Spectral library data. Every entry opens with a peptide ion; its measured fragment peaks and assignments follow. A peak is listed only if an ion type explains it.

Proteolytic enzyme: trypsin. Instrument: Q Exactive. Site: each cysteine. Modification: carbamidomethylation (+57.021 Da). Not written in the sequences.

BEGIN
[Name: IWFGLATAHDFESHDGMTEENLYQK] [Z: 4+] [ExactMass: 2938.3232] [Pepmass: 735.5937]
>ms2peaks
| 157.134 | 114 | "internal LA-CO",
| 159.092 | 577 | "imm(W)",
| 171.113 | 147 | "internal GL",
| 185.129 | 167 | "internal LA",
| 205.098 | 212 | "internal FG",
| 253.094 | 132 | "internal HD",
| 257.161 | 235 | "y2-H2O",
| 258.145 | 361 | "y2-NH3",
| 272.176 | 999 | "a2",
| 275.171 | 232 | "y2",
| 292.130 | 126 | "internal YQ",
| 300.171 | 760 | "b2",
| 306.161 | 224 | "internal WF-CO",
| 318.182 | 280 | "internal FGL",
| 334.155 | 84 | "internal WF",
| 389.218 | 92 | "internal FGLA",
| 391.174 | 129 | "internal WFG",
| 438.235 | 319 | "y3",
| 551.322 | 104 | "y4",
| 665.365 | 124 | "y5",
| 776.343 | 82 | "y13^2",
| 794.412 | 117 | "y6",
| 831.705 | 78 | "y22^3",
| 880.730 | 140 | "y23^3",
| 923.446 | 114 | "y7",
| 971.907 | 145 | "y16^2",
| 1024.497 | 260 | "y8",
| 1040.431 | 165 | "y17^2",
| 1075.956 | 108 | "y18^2",
| 1126.481 | 116 | "y19^2",
| 1162.010 | 100 | "y20^2",
| 1212.553 | 395 | "y10",
| 1327.588 | 217 | "y11"
END
Conf.: 99%

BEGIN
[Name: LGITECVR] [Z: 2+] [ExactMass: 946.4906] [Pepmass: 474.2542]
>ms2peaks
| 158.093 | 31 | "y1-NH3",
| 171.113 | 152 | "b2",
| 175.119 | 153 | "y1",
| 187.144 | 37 | "internal IT-CO",
| 197.128 | 18 | "internal IT-H2O",
| 215.139 | 49 | "internal IT",
| 232.111 | 55 | "internal CV-CO",
| 254.150 | 13 | "internal GIT-H2O",
| 257.161 | 30 | "y2-NH3",
| 260.107 | 30 | "internal CV",
| 272.162 | 55 | "internal GIT",
| 274.188 | 70 | "y2",
| 284.197 | 34 | "b3",
| 391.128 | 15 | "internal TEC",
| 417.192 | 42 | "y3-NH3",
| 434.219 | 164 | "y3",
| 563.261 | 257 | "y4",
| 647.281 | 33 | "y5-NH3",
| 664.308 | 999 | "y5",
| 777.390 | 162 | "y6",
| 816.405 | 41 | "y7-H2O",
| 834.413 | 633 | "y7"
END
Conf.: 99%

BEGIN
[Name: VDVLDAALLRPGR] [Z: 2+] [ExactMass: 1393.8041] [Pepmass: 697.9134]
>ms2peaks
| 157.134 | 139 | "internal AL-CO",
| 175.119 | 437 | "y1",
| 185.129 | 122 | "internal AL",
| 185.165 | 197 | "internal VL-CO",
| 187.108 | 192 | "a2",
| 201.123 | 190 | "internal LD-CO",
| 213.160 | 114 | "internal VL",
| 215.102 | 345 | "b2",
| 229.117 | 108 | "internal LD",
| 286.177 | 93 | "a3",
| 312.165 | 102 | "y3-NH3",
| 314.172 | 403 | "b3",
| 328.187 | 114 | "internal DVL",
| 329.193 | 469 | "y3",
| 427.273 | 871 | "y8^2",
| 468.269 | 96 | "y4-NH3",
| 485.297 | 117 | "y4",
| 581.355 | 131 | "y5-NH3",
| 590.863 | 999 | "y11^2",
| 694.441 | 101 | "y6-NH3",
| 765.480 | 123 | "y7-NH3",
| 782.498 | 94 | "y7",
| 836.518 | 142 | "y8-NH3",
| 853.541 | 115 | "y8",
| 951.541 | 257 | "y9-NH3",
| 968.574 | 218 | "y9",
| 1064.629 | 159 | "y10-NH3",
| 1066.633 | 178 | "b10",
| 1081.647 | 98 | "y10"
END
Conf.: 99%

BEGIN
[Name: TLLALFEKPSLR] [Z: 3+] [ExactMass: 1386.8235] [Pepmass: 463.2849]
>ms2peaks
| 157.134 | 162 | "internal LA-CO",
| 175.119 | 89 | "y1",
| 185.129 | 208 | "internal LA",
| 187.144 | 999 | "a2",
| 197.129 | 23 | "b2-H2O",
| 199.181 | 47 | "internal LL-CO",
| 201.124 | 19 | "internal SL",
| 215.139 | 183 | "b2",
| 227.176 | 42 | "internal LL",
| 233.165 | 74 | "internal LF-CO",
| 249.123 | 33 | "internal FE-CO",
| 261.160 | 38 | "internal LF",
| 277.118 | 62 | "internal FE",
| 298.212 | 100 | "internal LLA",
| 300.696 | 17 | "y5^2",
| 328.224 | 17 | "b3",
| 332.198 | 29 | "internal ALF",
| 375.236 | 19 | "y3",
| 390.202 | 20 | "internal LFE",
| 438.752 | 57 | "y7^2",
| 455.260 | 39 | "y4-NH3",
| 461.240 | 18 | "internal ALFE",
| 472.288 | 439 | "y4",
| 495.293 | 44 | "y8^2",
| 530.813 | 56 | "y9^2",
| 587.355 | 61 | "y10^2",
| 600.383 | 229 | "y5",
| 729.425 | 250 | "y6",
| 876.494 | 274 | "y7",
| 989.573 | 85 | "y8"
END
Conf.: 99%

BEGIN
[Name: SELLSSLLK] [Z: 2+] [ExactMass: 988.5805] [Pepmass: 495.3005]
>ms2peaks
| 173.129 | 45 | "internal LS-CO",
| 183.113 | 25 | "internal LS-H2O",
| 189.087 | 940 | "a2",
| 199.072 | 30 | "b2-H2O",
| 199.181 | 161 | "internal LL-CO",
| 201.124 | 92 | "internal LS",
| 215.139 | 53 | "internal EL-CO",
| 217.082 | 999 | "b2",
| 225.124 | 10 | "internal EL-H2O",
| 227.176 | 95 | "internal LL",
| 242.185 | 35 | "y2-H2O",
| 243.135 | 25 | "internal EL",
| 260.197 | 236 | "y2",
| 270.145 | 242 | "internal LSS-H2O",
| 288.156 | 173 | "internal LSS",
| 296.198 | 42 | "internal LLS-H2O",
| 312.152 | 32 | "b3-H2O",
| 314.208 | 46 | "internal LLS",
| 330.166 | 184 | "b3",
| 373.285 | 75 | "y3",
| 401.240 | 184 | "internal LLSS",
| 460.314 | 113 | "y4",
| 529.337 | 24 | "y5-H2O",
| 547.346 | 553 | "y5",
| 642.420 | 26 | "y6-H2O",
| 660.430 | 518 | "y6",
| 755.505 | 24 | "y7-H2O",
| 773.514 | 583 | "y7",
| 884.546 | 23 | "y8-H2O"
END
Conf.: 99%

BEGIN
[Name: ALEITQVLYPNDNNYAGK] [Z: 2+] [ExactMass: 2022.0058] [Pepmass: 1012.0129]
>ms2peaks
| 157.134 | 180 | "a2",
| 185.129 | 316 | "b2",
| 197.129 | 87 | "internal IT-H2O",
| 200.140 | 59 | "internal QV-CO",
| 204.134 | 115 | "y2",
| 212.103 | 89 | "internal PN",
| 213.160 | 63 | "internal VL",
| 215.139 | 109 | "internal IT",
| 228.135 | 103 | "internal QV",
| 230.114 | 144 | "internal TQ",
| 243.133 | 96 | "internal LE",
| 275.172 | 107 | "y3",
| 314.172 | 360 | "b3",
| 327.130 | 76 | "internal PND",
| 329.182 | 131 | "internal TQV",
| 427.256 | 108 | "b4",
| 438.233 | 58 | "y4",
| 441.174 | 55 | "internal PNDN",
| 442.269 | 83 | "internal ITQV",
| 510.292 | 56 | "b5-H2O",
| 528.307 | 79 | "b5",
| 552.279 | 80 | "y5",
| 555.218 | 58 | "internal PNDNN",
| 638.353 | 57 | "b6-H2O",
| 656.359 | 61 | "b6",
| 666.317 | 108 | "y6",
| 737.414 | 62 | "b7-H2O",
| 738.408 | 59 | "b7-NH3",
| 755.432 | 150 | "b7",
| 974.438 | 61 | "y9-H2O",
| 975.415 | 132 | "y9-NH3",
| 992.445 | 999 | "y9",
| 1138.491 | 62 | "y10-NH3",
| 1155.510 | 441 | "y10",
| 1250.580 | 50 | "y11-H2O",
| 1251.581 | 60 | "y11-H2O iso1",
| 1268.588 | 285 | "y11",
| 1367.669 | 127 | "y12",
| 1596.770 | 65 | "y14",
| 1597.771 | 82 | "y14 iso1"
END
Conf.: 99%